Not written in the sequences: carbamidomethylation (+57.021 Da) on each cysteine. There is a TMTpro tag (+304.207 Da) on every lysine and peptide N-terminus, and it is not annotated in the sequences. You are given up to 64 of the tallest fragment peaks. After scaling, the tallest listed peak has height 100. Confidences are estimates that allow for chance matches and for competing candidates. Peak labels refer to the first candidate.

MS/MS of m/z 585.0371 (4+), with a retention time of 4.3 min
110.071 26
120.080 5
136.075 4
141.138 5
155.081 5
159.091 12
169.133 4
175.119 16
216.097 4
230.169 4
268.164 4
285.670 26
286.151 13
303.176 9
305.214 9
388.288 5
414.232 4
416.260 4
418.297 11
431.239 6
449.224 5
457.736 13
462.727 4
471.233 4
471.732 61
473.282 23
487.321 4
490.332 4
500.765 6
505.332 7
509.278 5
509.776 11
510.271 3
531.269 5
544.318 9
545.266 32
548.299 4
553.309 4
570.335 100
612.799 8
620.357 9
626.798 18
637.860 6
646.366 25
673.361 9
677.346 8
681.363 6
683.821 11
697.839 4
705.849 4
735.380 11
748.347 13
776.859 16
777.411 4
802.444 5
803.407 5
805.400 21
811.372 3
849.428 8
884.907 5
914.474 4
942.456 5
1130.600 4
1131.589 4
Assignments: 175.119 = y1 +R; 303.176 = y2 +Q; 416.260 = y3 +I; 473.282 = y4 +G; 570.335 = y5 +P; 285.670 = y5 2+; 548.299 = b2 +NE; 677.346 = b3 +E; 805.400 = b4 +Q; 942.456 = b5 +H; 471.732 = b5 2+; 545.266 = b6 2+ +F; 626.798 = b7 2+ +Y; 748.347 = b9 2+ +WG; 776.859 = b10 2+ +G; 286.151 = y2-NH3; 553.309 = y5-NH3; 681.363 = y6-NH3; 531.269 = b2-NH3; 462.727 = b5-H2O 2+; 811.372 = b11-H2O 2+; 155.081 = internal PG; 216.097 = internal SQ; 268.164 = internal PGI; 110.071 = Imm-H; 120.080 = Imm-F; 136.075 = Imm-Y; 159.091 = Imm-W; 305.214 = whole tag
Best hit: NEEQHFYWGGSQPGIQR [firm, 99%]
Molecular formula: C98[13C]7H150N28[15N]2O31 | Share of listed intensity explained: 66% | Bonds covered: 13 of 16 | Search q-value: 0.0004 | From protein: Contactin-associated protein 1 (CNTNAP1, P78357) | Observed mass: 2336.119 Da | Order not shown by the fragments: N1-E2, W8-G9, S11-Q12

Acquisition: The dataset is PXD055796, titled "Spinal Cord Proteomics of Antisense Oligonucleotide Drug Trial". Sample: Homo sapiens. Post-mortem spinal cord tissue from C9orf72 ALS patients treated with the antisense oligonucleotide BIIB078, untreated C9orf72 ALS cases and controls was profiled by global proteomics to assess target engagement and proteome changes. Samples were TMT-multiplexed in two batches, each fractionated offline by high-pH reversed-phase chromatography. The sample: run type: fraction series; material: spinal cord tissue; extract: high-pH reversed-phase peptide fraction; fraction: 62. The digesting enzyme was trypsin. Spectra from Orbitrap Astral, fragmentation method HCD.